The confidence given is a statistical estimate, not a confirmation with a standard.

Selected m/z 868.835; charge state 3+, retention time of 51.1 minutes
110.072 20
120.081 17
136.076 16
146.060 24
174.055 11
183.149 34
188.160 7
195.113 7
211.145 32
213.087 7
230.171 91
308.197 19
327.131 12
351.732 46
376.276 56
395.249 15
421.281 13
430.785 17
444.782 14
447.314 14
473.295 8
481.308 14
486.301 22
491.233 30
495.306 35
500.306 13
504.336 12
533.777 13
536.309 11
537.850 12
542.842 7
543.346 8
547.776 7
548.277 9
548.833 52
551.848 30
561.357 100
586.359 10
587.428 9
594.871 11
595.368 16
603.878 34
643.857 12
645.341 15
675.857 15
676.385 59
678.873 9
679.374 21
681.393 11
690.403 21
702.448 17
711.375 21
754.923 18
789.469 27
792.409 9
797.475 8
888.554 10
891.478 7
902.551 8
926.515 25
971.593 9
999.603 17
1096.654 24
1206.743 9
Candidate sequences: {"[+229.1629]-K[+229.1629]DSVTLSW[+3.9949]EPPLIDGGAK[+229.1629]": "90%"}
Mods: a TMT 6/10/11-plex tag on the N-terminus, a TMT 6/10/11-plex tag on K1, oxidation to kynurenine on W8 and a TMT 6/10/11-plex tag on K18 | Calculated monoisotopic mass: 2603.4779 Da | Explained intensity: 67% | Neutral mass: 2603.483 Da | Order not shown by the fragments: none
Ion assignments:
PL-CO internal	183.149
PP internal	195.113
PL internal	211.145
tag ion	230.171
PPL internal	308.197
b2^2+	351.732
y1	376.276
b3^2+	395.249
PPLI internal	421.281
b4^2+	444.782
y2	447.314
b5-H2O^2+	486.301
b5^2+	495.306
y8^2+	500.306
y3	504.336
PPLID internal	536.309
b6-H2O^2+	542.842
y4-H2O	543.346
y9^2+	548.833
b6^2+	551.848
y4	561.357
b7-H2O^2+	586.359
b1	587.428
b7^2+	595.368
y5	676.385
b8-H2O^2+	681.393
b8^2+	690.403
b9^2+	754.923
y6	789.469
b4	888.554
y7	902.551
b5-H2O	971.593
y8	999.603
y9	1096.654

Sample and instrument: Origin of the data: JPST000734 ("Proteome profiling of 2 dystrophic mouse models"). The sample derives from Mus musculus. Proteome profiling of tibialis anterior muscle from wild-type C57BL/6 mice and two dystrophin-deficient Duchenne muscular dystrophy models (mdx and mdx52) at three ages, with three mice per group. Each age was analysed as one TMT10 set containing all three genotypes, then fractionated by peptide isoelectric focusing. Protein digestion was performed with trypsin. Note that the data were acquired on Q Exactive with HCD fragmentation.